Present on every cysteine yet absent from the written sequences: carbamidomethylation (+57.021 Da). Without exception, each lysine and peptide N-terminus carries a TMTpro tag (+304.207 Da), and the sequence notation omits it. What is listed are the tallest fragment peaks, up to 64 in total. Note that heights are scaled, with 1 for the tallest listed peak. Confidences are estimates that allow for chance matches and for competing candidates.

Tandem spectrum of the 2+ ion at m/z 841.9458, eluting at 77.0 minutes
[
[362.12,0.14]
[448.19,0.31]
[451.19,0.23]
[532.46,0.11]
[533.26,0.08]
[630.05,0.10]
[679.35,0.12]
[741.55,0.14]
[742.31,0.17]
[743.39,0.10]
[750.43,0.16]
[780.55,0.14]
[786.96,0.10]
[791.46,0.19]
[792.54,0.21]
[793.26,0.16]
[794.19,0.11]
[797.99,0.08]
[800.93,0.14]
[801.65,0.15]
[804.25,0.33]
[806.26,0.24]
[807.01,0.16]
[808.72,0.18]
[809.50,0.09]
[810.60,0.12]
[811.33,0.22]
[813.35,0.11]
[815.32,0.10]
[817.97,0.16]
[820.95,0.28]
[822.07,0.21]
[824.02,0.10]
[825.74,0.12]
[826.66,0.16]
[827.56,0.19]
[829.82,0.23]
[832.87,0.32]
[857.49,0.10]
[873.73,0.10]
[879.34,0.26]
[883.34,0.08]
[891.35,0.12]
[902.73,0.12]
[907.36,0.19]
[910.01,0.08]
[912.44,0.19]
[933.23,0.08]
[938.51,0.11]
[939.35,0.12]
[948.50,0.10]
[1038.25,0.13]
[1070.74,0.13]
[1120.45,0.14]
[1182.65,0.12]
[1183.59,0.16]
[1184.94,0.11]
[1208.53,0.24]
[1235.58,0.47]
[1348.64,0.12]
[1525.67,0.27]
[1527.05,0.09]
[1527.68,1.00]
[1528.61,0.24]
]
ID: GLGFAELQDLCR
Estimated probability: 0.99
Modified residues: only the fixed ones
Bonds covered: 8 of 11
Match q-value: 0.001
Source protein: Troponin I, cardiac muscle (TNNI3, P19429)
Location: 87-98
Peptide ends: one end was not made by the enzyme
Residues whose order the peaks leave open: G3-F4, L7-Q8, C11-R12
What each peak is:
[
[362.12,0.14] b1
[448.19,0.31] y3
[451.19,0.23] ?
[532.46,0.11] ?
[533.26,0.08] ?
[630.05,0.10] ?
[679.35,0.12] b4
[741.55,0.14] ?
[742.31,0.17] ?
[743.39,0.10] ?
[750.43,0.16] b5
[780.55,0.14] ?
[786.96,0.10] ?
[791.46,0.19] ?
[792.54,0.21] ?
[793.26,0.16] ?
[794.19,0.11] ?
[797.99,0.08] ?
[800.93,0.14] ?
[801.65,0.15] ?
[804.25,0.33] y6
[806.26,0.24] ?
[807.01,0.16] ?
[808.72,0.18] ?
[809.50,0.09] ?
[810.60,0.12] ?
[811.33,0.22] ?
[813.35,0.11] ?
[815.32,0.10] ?
[817.97,0.16] ?
[820.95,0.28] ?
[822.07,0.21] ?
[824.02,0.10] ?
[825.74,0.12] ?
[826.66,0.16] ?
[827.56,0.19] ?
[829.82,0.23] ?
[832.87,0.32] parent-H2O++
[857.49,0.10] ?
[873.73,0.10] ?
[879.34,0.26] b6
[883.34,0.08] ?
[891.35,0.12] ?
[902.73,0.12] ?
[907.36,0.19] ?
[910.01,0.08] ?
[912.44,0.19] ?
[933.23,0.08] ?
[938.51,0.11] ?
[939.35,0.12] ?
[948.50,0.10] ?
[1038.25,0.13] ?
[1070.74,0.13] ?
[1120.45,0.14] b8
[1182.65,0.12] ?
[1183.59,0.16] ?
[1184.94,0.11] ?
[1208.53,0.24] y10
[1235.58,0.47] b9
[1348.64,0.12] b10
[1525.67,0.27] ?
[1527.05,0.09] ?
[1527.68,1.00] ?
[1528.61,0.24] ?
]

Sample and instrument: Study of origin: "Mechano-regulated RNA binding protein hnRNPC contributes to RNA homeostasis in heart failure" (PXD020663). The biological material was derived from Homo sapiens. The study asks how extracellular matrix remodelling in heart failure changes the RNA-binding protein hnRNPC, its localisation to the sarcomeric Z-disk, and alternative splicing. The proteomics part uses hnRNPC immunoprecipitation and TMT-labelled quantitative proteomics. Proteolysis was carried out with trypsin. Acquisition: CID on Orbitrap Fusion Lumos. MS2 resolution: low (0.5 m/z tolerance).